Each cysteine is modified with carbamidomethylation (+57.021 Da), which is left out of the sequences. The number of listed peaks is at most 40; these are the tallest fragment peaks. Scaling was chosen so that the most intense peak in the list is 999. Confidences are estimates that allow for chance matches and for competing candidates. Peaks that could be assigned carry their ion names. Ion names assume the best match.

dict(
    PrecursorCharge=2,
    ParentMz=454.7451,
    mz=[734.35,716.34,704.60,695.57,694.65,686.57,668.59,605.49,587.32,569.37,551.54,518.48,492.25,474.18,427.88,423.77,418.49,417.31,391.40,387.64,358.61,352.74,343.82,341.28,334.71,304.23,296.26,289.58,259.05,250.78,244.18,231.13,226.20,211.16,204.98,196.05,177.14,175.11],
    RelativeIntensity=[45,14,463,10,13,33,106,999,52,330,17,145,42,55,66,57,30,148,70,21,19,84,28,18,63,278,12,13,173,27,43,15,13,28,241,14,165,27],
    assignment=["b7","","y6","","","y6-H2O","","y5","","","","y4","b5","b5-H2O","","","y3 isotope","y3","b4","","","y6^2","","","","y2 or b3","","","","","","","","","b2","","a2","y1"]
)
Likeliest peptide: GFVSTIER
Chance of being right: 99%
Modifications: none | Chemical formula: C40H65N11O13 | Calculated mass: 907.4763 Da | Explained intensity: 71% | Bond coverage: 5 of 7 | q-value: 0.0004 | Order not fixed by the main ion series: G1-F2, I6-E7

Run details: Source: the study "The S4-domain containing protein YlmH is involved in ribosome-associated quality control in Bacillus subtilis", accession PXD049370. The sample under study is from Bacillus subtilis subsp. subtilis str. 168. Sample details: strain: 168; material: cells; medium: LB; extract: anti-FLAG affinity pull-down, in-gel tryptic digest. Protease: trypsin. The spectra were recorded on Q Exactive Plus. Fragments were measured at unit resolution, so match them within 0.5 m/z.